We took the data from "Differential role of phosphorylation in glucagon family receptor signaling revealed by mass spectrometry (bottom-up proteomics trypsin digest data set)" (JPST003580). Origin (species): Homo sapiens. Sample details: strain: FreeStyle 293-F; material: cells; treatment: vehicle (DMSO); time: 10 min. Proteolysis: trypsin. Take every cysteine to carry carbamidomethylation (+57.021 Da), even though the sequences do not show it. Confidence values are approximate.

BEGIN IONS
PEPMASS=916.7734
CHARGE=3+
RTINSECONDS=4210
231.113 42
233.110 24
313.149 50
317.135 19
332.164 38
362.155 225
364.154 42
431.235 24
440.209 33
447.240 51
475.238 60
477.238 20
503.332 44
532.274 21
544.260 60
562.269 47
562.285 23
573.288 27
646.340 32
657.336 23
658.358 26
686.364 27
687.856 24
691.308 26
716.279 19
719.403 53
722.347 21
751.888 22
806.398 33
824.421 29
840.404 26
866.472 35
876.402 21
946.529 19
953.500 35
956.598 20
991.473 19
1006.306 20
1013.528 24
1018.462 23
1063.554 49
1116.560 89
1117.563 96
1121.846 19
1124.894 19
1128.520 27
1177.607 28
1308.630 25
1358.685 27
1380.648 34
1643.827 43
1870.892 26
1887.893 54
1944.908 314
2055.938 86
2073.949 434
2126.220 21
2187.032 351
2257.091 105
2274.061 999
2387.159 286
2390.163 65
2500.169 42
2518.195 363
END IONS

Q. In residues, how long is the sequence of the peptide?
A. 24 amino acid residues.

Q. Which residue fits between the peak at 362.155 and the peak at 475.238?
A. A residue mass of 113.084, that of leucine or isoleucine (L/I), matches the observed gap of 113.083.

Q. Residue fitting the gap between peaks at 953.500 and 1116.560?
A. The residue matching the gap of 163.060 is tyrosine (Y), residue mass 163.063.

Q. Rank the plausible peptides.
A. {"MVMISLEGEDGLDEIYSFSESLRK": "99%"}

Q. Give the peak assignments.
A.
b2+ 231.113
MIS internal 332.164
b3+ 362.155
a4+ 447.240
b4+ 475.238
y4+ 503.332
b5-H2O+ 544.260
b5+ 562.269
b6-H2O+ 657.336
y6+ 719.403
y7+ 866.472
y8+ 953.500
y9+ 1116.560
y9+ iso1 1117.563
y20-H2O++ 1128.520
y11+ 1358.685
y14+ 1643.827
y16+ 1887.893
y17+ 1944.908
y18-H2O+ 2055.938
y18+ 2073.949
y19+ 2187.032
y20+ 2274.061
y21+ 2387.159
y22-H2O+ 2500.169
y22+ 2518.195

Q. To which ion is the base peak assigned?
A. At m/z 2274.061: y20+, corresponding to the last 20 residues (SLEGEDGLDEIYSFSESLRK), charge 1+.